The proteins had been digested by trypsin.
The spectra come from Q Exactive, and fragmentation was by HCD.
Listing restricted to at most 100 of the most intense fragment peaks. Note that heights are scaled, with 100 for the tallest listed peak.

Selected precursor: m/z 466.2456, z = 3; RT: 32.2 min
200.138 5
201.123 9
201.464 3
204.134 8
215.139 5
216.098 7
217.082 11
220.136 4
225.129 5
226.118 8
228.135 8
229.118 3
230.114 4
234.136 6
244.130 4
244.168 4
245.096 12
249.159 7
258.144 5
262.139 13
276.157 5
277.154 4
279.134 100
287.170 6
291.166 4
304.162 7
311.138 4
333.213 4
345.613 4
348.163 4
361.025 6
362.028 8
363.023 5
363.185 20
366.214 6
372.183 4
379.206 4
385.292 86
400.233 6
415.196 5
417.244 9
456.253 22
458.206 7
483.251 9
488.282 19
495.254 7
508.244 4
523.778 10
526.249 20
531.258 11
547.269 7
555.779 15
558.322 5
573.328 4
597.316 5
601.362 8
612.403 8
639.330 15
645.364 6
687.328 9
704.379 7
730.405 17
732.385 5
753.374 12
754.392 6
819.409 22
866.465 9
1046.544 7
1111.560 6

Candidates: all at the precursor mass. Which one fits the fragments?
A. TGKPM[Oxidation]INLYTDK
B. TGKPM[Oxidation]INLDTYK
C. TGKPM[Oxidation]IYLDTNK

A fits best. b and y ions matched to peaks: 9 for A, 7 for B and 5 for C.

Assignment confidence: firm
Annotation:
mz,ion
244.130,y2-H2O
262.139,y2
287.170,b3
363.185,y3
366.214,b4-H2O
508.244,y4-H2O
523.778,y9-CH4SO++
526.249,y4
531.258,b5
547.269,y9-NH3++
555.779,y9++
639.330,y5
753.374,y6
866.465,y7
1046.544,y9-CH4SO